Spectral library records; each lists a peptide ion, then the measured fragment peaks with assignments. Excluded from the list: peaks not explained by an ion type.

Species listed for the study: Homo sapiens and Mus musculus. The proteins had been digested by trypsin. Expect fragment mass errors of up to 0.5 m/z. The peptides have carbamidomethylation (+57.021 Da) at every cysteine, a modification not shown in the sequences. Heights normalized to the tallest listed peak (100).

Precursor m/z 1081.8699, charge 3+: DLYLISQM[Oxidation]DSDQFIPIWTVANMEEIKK
505.3	8	b4
618.4	7	b5
675.2	12	y11++
780.2	90	y13++
836.6	4	y14++
951.9	32	y24+++
962.6	11	y8
1061.7	9	y9
1062.7	5	y9 M+1
1132.8	10	y19++ or b19-H2O++
1162.6	5	y10
1206.4	12	y20++
1270.1	9	y21++
1314.0	100	y22++
1427.1	4	y24++
1667.9	6	b14-H2O
1685.8	24	b14
1686.9	13	b14 M+1
Match confidence: secure